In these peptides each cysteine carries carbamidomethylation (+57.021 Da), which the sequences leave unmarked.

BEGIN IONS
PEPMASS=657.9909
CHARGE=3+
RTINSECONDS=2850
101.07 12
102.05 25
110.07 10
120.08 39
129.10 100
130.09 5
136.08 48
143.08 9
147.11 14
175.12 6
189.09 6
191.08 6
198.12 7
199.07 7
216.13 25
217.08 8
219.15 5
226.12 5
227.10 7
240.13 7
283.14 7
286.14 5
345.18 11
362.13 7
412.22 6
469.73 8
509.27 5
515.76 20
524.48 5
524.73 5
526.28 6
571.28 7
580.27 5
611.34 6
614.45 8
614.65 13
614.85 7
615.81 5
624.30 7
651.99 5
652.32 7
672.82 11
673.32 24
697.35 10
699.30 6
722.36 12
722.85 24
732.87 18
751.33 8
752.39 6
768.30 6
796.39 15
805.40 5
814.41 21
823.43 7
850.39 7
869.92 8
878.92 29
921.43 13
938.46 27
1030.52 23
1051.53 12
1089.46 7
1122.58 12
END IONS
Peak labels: 147.11 (y1 +K); 509.27 (y4 +YAQ); 624.30 (y5 +D); 752.39 (y6 +K); 823.43 (y7 +A); 412.22 (y7^2); 938.46 (y8 +N(+0.98)); 469.73 (y8^2); 1051.53 (y9 +L); 526.28 (y9^2); 1122.58 (y10 +A); 697.35 (y13^2 +GDV); 732.87 (y14^2 +A); 814.41 (y15^2 +Y); 878.92 (y16^2 +E); 216.13 (b2 +SK); 345.18 (b3 +E); 751.33 (b7); 850.39 (b8 +V); 921.43 (b9 +A); 129.10 (y1-18); 130.09 (y1-17); 805.40 (y15-18^2); 869.92 (y16-18^2); 198.12 (b2-18); 651.99 (precursor-18^3); 652.32 (precursor-17^3); 286.14 (int(DVA)); 101.07 (imm. Q); 102.05 (imm. E); 136.08 (imm. Y)
Candidate peptides:
#1 SKEYAGDVALN(+0.98)AKDYAQK (firm)
Chemical formula: C86H134N22O31; Precursor error: -3.9 ppm; Share of listed intensity explained: 59%; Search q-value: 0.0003; Neutral mass: 1970.951 Da; Residues the ladder does not order: S1-K2, G6-D7, Y15-Q17

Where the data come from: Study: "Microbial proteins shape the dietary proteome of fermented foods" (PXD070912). Metaproteomic survey of 17 fermented foods, each analysed in triplicate, to measure how much microbial protein contributes to the food proteome. This subset holds three tempeh runs. Conditions of this sample: material: tempeh; extract: SDS lysate, S-Trap tryptic peptides. Proteins were cut into peptides with trypsin. MS2 spectra: HCD, acquired on Orbitrap Exploris 480.